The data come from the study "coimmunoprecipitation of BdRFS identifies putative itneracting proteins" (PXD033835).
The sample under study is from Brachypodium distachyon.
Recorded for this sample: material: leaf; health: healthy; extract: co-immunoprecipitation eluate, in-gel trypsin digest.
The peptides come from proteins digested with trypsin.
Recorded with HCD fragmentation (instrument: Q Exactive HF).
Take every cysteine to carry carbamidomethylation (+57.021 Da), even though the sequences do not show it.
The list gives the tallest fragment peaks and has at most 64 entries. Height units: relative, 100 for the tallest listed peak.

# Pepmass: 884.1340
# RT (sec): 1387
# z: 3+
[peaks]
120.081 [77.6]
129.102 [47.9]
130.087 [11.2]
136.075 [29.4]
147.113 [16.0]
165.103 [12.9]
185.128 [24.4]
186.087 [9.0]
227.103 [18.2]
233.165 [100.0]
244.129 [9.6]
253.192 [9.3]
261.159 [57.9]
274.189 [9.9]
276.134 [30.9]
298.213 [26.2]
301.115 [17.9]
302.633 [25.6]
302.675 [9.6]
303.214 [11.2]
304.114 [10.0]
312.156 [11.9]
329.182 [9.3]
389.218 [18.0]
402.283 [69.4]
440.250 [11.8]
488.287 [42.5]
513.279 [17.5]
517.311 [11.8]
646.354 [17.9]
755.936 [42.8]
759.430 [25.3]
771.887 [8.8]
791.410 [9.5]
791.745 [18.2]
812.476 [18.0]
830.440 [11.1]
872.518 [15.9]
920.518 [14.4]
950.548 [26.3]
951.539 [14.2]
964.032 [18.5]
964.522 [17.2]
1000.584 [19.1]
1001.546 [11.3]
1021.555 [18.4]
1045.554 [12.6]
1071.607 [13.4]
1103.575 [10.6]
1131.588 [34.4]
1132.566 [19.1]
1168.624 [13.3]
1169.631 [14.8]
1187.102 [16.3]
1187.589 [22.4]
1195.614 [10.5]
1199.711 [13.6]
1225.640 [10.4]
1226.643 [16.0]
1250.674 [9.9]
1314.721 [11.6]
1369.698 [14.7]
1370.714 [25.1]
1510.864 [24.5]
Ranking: {"IFQGDYSTDLPVDKAQLIEDVRK": 0.99}
Modifications: none; Elemental formula: C118H188N30O39; Error: +5.7 ppm; Cleavages seen: 18 of 22; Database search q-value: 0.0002; Precursor neutral mass: 2649.380 Da
Marked peaks:
m/z 147.113: y1
m/z 303.214: y2
m/z 402.283: y3
m/z 517.311: y4
m/z 646.354: y5
m/z 759.430: y6
m/z 872.518: y7
m/z 1000.584: y8
m/z 1071.607: y9
m/z 1199.711: y10
m/z 1314.721: y11
m/z 1510.864: y13
m/z 755.936: y13(2+)
m/z 812.476: y14(2+)
m/z 920.518: y16(2+)
m/z 964.032: y17(2+)
m/z 1045.554: y18(2+)
m/z 1131.588: y20(2+)
m/z 1195.614: y21(2+)
m/z 261.159: b2
m/z 389.218: b3
m/z 129.102: y1-18
m/z 130.087: y1-17
m/z 1187.102: y21-17(2+)
m/z 233.165: a2
m/z 186.087: internal-QG
m/z 244.129: internal-DK
m/z 276.134: internal-FQ
m/z 301.115: internal-QGD
m/z 304.114: internal-STD
m/z 312.156: internal-PVD
m/z 440.250: internal-PVDK
m/z 120.081: Imm-F
m/z 136.075: Imm-Y